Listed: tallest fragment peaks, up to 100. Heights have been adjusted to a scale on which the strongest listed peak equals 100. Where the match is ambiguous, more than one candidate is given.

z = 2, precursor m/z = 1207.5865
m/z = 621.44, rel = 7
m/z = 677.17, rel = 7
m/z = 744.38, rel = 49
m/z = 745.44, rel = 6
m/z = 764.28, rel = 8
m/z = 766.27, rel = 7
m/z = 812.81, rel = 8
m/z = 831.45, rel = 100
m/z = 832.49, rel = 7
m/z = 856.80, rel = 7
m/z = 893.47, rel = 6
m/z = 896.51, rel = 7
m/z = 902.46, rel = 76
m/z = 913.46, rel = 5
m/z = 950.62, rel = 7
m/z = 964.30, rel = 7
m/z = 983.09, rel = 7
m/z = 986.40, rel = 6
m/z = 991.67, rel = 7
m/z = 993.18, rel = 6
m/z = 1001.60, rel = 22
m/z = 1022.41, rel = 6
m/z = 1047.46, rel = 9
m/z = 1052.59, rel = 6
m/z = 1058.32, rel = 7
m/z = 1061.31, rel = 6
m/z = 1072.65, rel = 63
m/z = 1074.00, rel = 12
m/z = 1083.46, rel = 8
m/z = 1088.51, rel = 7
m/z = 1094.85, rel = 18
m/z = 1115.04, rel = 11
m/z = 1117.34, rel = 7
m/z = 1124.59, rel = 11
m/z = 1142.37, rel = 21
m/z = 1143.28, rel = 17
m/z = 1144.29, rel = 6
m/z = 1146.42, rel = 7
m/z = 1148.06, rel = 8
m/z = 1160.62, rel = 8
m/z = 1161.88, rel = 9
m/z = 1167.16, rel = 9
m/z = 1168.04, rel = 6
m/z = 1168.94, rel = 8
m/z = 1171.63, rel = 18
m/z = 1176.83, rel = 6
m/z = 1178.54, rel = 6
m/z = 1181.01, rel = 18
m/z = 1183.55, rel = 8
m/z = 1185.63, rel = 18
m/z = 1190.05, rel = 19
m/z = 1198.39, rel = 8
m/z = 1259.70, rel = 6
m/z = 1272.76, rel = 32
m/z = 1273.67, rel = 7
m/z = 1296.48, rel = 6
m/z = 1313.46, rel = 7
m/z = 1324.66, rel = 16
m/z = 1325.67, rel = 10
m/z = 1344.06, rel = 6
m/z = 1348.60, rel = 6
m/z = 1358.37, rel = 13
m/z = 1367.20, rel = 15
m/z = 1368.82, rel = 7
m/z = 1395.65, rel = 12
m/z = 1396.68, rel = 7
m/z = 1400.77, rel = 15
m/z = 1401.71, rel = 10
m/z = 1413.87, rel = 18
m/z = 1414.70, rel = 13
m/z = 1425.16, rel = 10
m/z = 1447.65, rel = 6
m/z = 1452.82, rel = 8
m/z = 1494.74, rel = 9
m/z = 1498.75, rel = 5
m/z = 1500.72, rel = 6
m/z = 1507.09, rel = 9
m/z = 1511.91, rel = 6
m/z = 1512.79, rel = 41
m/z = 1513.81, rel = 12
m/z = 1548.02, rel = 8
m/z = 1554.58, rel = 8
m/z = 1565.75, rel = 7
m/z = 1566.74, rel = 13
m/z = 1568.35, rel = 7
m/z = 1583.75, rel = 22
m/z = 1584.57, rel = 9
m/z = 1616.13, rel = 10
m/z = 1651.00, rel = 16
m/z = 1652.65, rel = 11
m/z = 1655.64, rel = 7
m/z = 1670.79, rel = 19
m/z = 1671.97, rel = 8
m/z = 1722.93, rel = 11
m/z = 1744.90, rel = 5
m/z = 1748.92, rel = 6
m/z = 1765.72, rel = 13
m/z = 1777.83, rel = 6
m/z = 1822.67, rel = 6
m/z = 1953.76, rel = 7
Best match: LVESGYDSYQSIAVASPGELSNK, probability 99%
Mods: none
Formula: C105H164N26O39
Calculated monoisotopic mass: 2413.1649 Da
Error: -2.7 ppm
Bond coverage: 9 of 22
Protein: DNA repair and recombination protein RadA (radA, Q48328)
Taxon: Haloferax volcanii
Neutral mass: 2413.158 Da
Matched peaks:
mz,ion
831.45,y8+
902.46,y9+
1072.65,y11+
744.38,y7+
1512.79,b14+
1272.76,y13+
1583.75,b15+
1001.60,y10+
1670.79,b16+
1185.63,y12+
1324.66,b12-H2O+
1651.00,y16+
1400.77,y14+
1566.74,b15-NH3+
1513.81,b14+ 13C
1395.65,b13-H2O+
1124.59,b10-H2O+
1401.71,y14+ 13C
1325.67,b12-H2O+ 13C
1584.57,b15+ 13C
1494.74,b14-H2O+
1671.97,b16+ 13C
764.28,b7+
1565.75,b15-H2O+
621.44,a6+
1273.67,y13+ 13C
832.49,y8+ 13C
1748.92,y17-NH3+
986.40,a9+
745.44,y7+ 13C

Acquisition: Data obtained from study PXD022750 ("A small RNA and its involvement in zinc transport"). The biological source of the sample is Haloferax volcanii. Conditions of this sample: strain: H66; genotype: wild type; material: cells; extract: cytosolic fraction; medium: Hv-Ca medium with uracil; time: exponential phase (OD650 0.6-0.74). For digestion, trypsin was used. MS/MS on LTQ Orbitrap Velos, fragmentation by CID. Fragment tolerance: 0.5 m/z.